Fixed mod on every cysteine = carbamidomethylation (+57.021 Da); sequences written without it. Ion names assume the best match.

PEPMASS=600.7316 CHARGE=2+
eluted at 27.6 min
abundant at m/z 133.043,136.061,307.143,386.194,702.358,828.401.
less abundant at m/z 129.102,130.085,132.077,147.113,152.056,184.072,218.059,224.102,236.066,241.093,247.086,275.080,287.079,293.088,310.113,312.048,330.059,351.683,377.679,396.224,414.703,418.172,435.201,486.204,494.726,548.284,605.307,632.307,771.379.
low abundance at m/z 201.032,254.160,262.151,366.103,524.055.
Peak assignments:
- 147.113: y1
- 307.143: y2
- 435.201: y3
- 548.284: y4
- 605.307: y5
- 702.358: y6
- 351.683: y6++
- 275.080: b3
- 129.102: y1-H2O
- 130.085: y1-NH3
- 418.172: y3-NH3
- 771.379: y7-H3PO4
- 386.194: y7-H3PO4++
- 828.401: y8-H3PO4
- 414.703: y8-H3PO4++
- 247.086: a3
- 218.059: internal GC
- 396.224: internal PGLQ
- 133.043: Imm-C(cam)
Best match: GGCGS[+79.9663]PGLQCK [almost certain, 99%]
Elemental formula: C43H74N15O19PS2; Precursor mass error: +1.8 ppm; Explained intensity: 68%; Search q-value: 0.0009; Source protein: Inactive tyrosine-protein kinase PRAG1 (PRAG1, Q86YV5); Taxon: Homo sapiens; Order taken from the database: G1-C3, G4-S5

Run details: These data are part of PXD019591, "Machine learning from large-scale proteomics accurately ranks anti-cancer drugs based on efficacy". Taxon: Homo sapiens. Conditions of this sample: material: cancer cell line. Cleaved with trypsin. Measured on Q Exactive Plus.